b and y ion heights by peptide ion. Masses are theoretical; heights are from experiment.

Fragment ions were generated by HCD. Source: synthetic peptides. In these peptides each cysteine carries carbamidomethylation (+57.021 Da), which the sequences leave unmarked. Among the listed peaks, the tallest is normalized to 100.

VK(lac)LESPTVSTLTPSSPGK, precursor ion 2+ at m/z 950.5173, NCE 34
<peaks>
1. <147.113, 5.3> "y1"
2. <204.134, 5.2> "y2"
3. <300.192, 100.0> "b2"
4. <301.187, 37.1> "y3"
5. <388.219, 11.8> "y4"
6. <413.276, 27.5> "b3"
7. <444.245, 2.5> "y9 2+"
8. <475.251, 3.3> "y5"
9. <542.318, 8.1> "b4"
10. <572.304, 87.0> "y6"
11. <629.350, 3.1> "b5"
12. <673.352, 25.5> "y7"
13. <726.403, 1.3> "b6"
14. <786.436, 7.1> "y8"
15. <827.451, 1.2> "b7"
16. <887.483, 7.2> "y9"
17. <926.519, 2.6> "b8"
18. <974.515, 23.3> "y10"
19. <1013.551, 1.0> "b9"
20. <1073.584, 5.2> "y11"
21. <1174.631, 5.4> "y12"
22. <1271.684, 44.2> "y13"
23. <1358.716, 20.2> "y14"
24. <1487.759, 13.2> "y15"
25. <1600.843, 15.8> "y16"
</peaks>

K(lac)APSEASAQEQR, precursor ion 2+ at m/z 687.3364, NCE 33
<peaks>
1. <175.119, 4.4> "y1"
2. <272.160, 15.7> "b2"
3. <303.178, 8.5> "y2"
4. <369.213, 2.2> "b3"
5. <432.220, 4.1> "y3"
6. <551.760, 39.2> "y10 2+"
7. <560.279, 3.7> "y4"
8. <585.288, 1.0> "b5"
9. <587.278, 2.9> "y11 2+"
10. <631.316, 6.9> "y5"
11. <656.325, 1.6> "b6"
12. <718.348, 18.2> "y6"
13. <789.385, 21.0> "y7"
14. <918.428, 16.1> "y8"
15. <1005.460, 25.6> "y9"
16. <1102.512, 100.0> "y10"
17. <1173.549, 7.5> "y11"
</peaks>

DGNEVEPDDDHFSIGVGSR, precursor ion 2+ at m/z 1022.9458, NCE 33
<peaks>
1. <173.056, 6.1> "b2"
2. <175.119, 22.7> "y1"
3. <287.099, 31.2> "b3"
4. <319.172, 19.0> "y3"
5. <416.141, 55.2> "b4"
6. <418.241, 4.1> "y4"
7. <475.262, 39.2> "y5"
8. <480.257, 7.4> "y9 2+"
9. <515.210, 7.9> "b5"
10. <588.346, 8.8> "y6"
11. <595.283, 6.7> "y11 2+"
12. <644.252, 3.2> "b6"
13. <675.378, 30.7> "y7"
14. <701.323, 42.5> "y13 2+"
15. <765.845, 4.0> "y14 2+"
16. <815.379, 3.2> "y15 2+"
17. <822.447, 20.4> "y8"
18. <959.506, 37.0> "y9"
19. <1074.533, 14.9> "y10"
20. <1189.560, 15.1> "y11"
21. <1223.445, 4.4> "b11"
22. <1304.587, 6.6> "y12"
23. <1401.639, 100.0> "y13"
24. <1530.682, 20.5> "y14"
25. <1629.750, 9.1> "y15"
</peaks>

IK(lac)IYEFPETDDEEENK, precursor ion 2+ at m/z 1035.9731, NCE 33
<peaks>
1. <147.113, 30.6> "y1"
2. <261.156, 10.0> "y2"
3. <314.207, 100.0> "b2"
4. <427.292, 20.7> "b3"
5. <648.284, 11.9> "y5"
6. <878.337, 10.6> "y7"
7. <979.385, 14.0> "y8"
8. <1205.480, 30.4> "y10"
9. <1352.549, 11.9> "y11"
</peaks>

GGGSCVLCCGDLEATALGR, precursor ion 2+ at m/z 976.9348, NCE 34
<peaks>
1. <115.050, 2.0> "b2"
2. <172.072, 3.2> "b3"
3. <175.119, 20.0> "y1"
4. <232.140, 15.3> "y2"
5. <259.104, 7.2> "b4"
6. <345.224, 10.1> "y3"
7. <416.262, 13.9> "y4"
8. <419.134, 9.9> "b5"
9. <517.309, 15.9> "y5"
10. <518.203, 7.2> "b6"
11. <588.346, 26.2> "y6"
12. <631.287, 4.7> "b7"
13. <717.389, 14.0> "y7"
14. <830.473, 35.3> "y8"
15. <945.500, 9.6> "y9"
16. <1002.521, 35.5> "y10"
17. <1162.552, 55.6> "y11"
18. <1322.583, 100.0> "y12"
19. <1435.667, 83.7> "y13"
20. <1534.735, 16.6> "y14"
21. <1694.766, 3.4> "y15"
</peaks>

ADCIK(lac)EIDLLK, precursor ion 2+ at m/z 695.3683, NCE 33
<peaks>
1. <147.113, 21.4> "y1"
2. <187.071, 13.5> "b2"
3. <260.197, 17.1> "y2"
4. <373.281, 19.6> "y3"
5. <465.779, 3.2> "y7 2+"
6. <488.308, 28.4> "y4"
7. <522.321, 4.0> "y8 2+"
8. <601.392, 22.3> "y5"
9. <660.302, 5.1> "b5"
10. <730.435, 44.8> "y6"
11. <930.551, 100.0> "y7"
12. <1043.635, 29.3> "y8"
</peaks>

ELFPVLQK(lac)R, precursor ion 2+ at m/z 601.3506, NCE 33
<peaks>
1. <175.119, 21.4> "y1"
2. <243.134, 30.6> "b2"
3. <375.235, 5.4> "y2"
4. <406.753, 38.6> "y6 2+"
5. <480.287, 6.5> "y7 2+"
6. <503.294, 14.3> "y3"
7. <616.378, 41.4> "y4"
8. <715.446, 19.4> "y5"
9. <812.499, 100.0> "y6"
10. <959.567, 15.6> "y7"
</peaks>

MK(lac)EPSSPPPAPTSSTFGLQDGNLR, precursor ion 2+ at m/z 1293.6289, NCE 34
<peaks>
1. <175.119, 18.4> "y1"
2. <332.164, 35.5> "b2"
3. <459.267, 32.0> "y4"
4. <461.206, 44.0> "b3"
5. <872.458, 13.5> "y8"
6. <879.444, 64.2> "y17 2+"
7. <927.971, 100.0> "y18 2+"
8. <1492.739, 44.1> "y14"
9. <1660.829, 13.0> "y16"
10. <1757.882, 20.3> "y17"
11. <1854.934, 27.5> "y18"
</peaks>

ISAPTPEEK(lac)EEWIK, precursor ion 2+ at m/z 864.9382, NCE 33
<peaks>
1. <147.113, 46.3> "y1"
2. <201.123, 25.9> "b2"
3. <260.197, 25.1> "y2"
4. <369.213, 14.1> "b4"
5. <446.276, 13.8> "y3"
6. <575.319, 12.1> "y4"
7. <630.311, 77.3> "y9 2+"
8. <680.835, 13.7> "y10 2+"
9. <704.361, 11.2> "y5"
10. <729.362, 9.5> "y11 2+"
11. <764.880, 6.2> "y12 2+"
12. <904.477, 14.8> "y6"
13. <1033.520, 21.7> "y7"
14. <1162.563, 13.8> "y8"
15. <1259.615, 100.0> "y9"
16. <1360.663, 12.7> "y10"
17. <1457.716, 26.5> "y11"
</peaks>

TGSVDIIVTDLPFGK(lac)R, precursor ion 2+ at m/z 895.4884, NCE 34
<peaks>
1. <159.076, 10.6> "b2"
2. <175.119, 23.0> "y1"
3. <246.108, 23.4> "b3"
4. <345.177, 4.7> "b4"
5. <375.235, 2.7> "y2"
6. <432.257, 5.9> "y3"
7. <460.204, 41.7> "b5"
8. <573.288, 20.6> "b6"
9. <579.325, 3.6> "y4"
10. <676.378, 55.5> "y5"
11. <686.372, 7.0> "b7"
12. <785.440, 1.9> "b8"
13. <789.462, 94.9> "y6"
14. <904.489, 26.6> "y7"
15. <1005.536, 69.9> "y8"
16. <1104.605, 100.0> "y9"
17. <1114.599, 4.0> "b11"
18. <1217.689, 88.9> "y10"
19. <1330.773, 18.7> "y11"
20. <1445.800, 25.7> "y12"
21. <1544.868, 2.6> "y13"
</peaks>

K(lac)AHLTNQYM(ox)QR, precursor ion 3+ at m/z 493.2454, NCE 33
<peaks>
1. <175.119, 38.7> "y1"
2. <205.113, 1.8> "b3 2+"
3. <225.610, 3.1> "y3 2+"
4. <261.655, 2.9> "b4 2+"
5. <272.160, 6.0> "b2"
6. <303.178, 67.3> "y2"
7. <307.142, 11.8> "y4 2+"
8. <312.179, 18.8> "b5 2+"
9. <369.201, 36.7> "b6 2+"
10. <409.219, 87.0> "b3"
11. <433.230, 5.4> "b7 2+"
12. <450.213, 100.0> "y3"
13. <522.303, 37.3> "b4"
14. <613.276, 66.7> "y4"
15. <623.351, 26.8> "b5"
16. <737.394, 34.7> "b6"
17. <741.335, 11.8> "y5"
18. <855.378, 6.1> "y6"
19. <865.453, 27.1> "b7"
</peaks>

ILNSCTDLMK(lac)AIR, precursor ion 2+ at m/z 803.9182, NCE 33
<peaks>
1. <175.119, 88.1> "y1"
2. <227.175, 71.0> "b2"
3. <288.203, 25.1> "y2"
4. <341.218, 22.8> "b3"
5. <359.240, 41.3> "y3"
6. <428.250, 8.3> "b4"
7. <559.356, 35.9> "y4"
8. <690.397, 51.3> "y5"
9. <803.481, 55.7> "y6"
10. <918.508, 69.2> "y7"
11. <1019.555, 100.0> "y8"
</peaks>

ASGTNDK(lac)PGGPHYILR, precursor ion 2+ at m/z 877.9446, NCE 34
<peaks>
1. <159.076, 2.7> "b2"
2. <175.119, 18.6> "y1"
3. <216.098, 2.1> "b3"
4. <288.203, 6.2> "y2"
5. <317.146, 1.0> "b4"
6. <401.287, 5.1> "y3"
7. <431.188, 1.2> "b5"
8. <456.756, 1.3> "y8 2+"
9. <505.283, 7.4> "y9 2+"
10. <546.215, 3.1> "b6"
11. <564.350, 4.0> "y4"
12. <605.341, 5.0> "y10 2+"
13. <746.332, 1.4> "b7"
14. <798.462, 6.6> "y6"
15. <798.910, 1.3> "y14 2+"
16. <855.484, 5.4> "y7"
17. <912.505, 9.4> "y8"
18. <1009.558, 100.0> "y9"
19. <1191.539, 1.0> "b12"
20. <1209.674, 11.0> "y10"
21. <1324.701, 6.9> "y11"
22. <1354.602, 1.3> "b13"
23. <1438.744, 2.9> "y12"
24. <1580.770, 1.0> "b15"
</peaks>

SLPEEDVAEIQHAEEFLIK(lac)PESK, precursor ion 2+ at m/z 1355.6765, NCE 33
<peaks>
1. <147.113, 6.3> "y1"
2. <234.145, 38.2> "y2"
3. <363.187, 11.1> "y3"
4. <427.219, 9.1> "b4"
5. <460.240, 100.0> "y4"
6. <660.356, 43.7> "y5"
</peaks>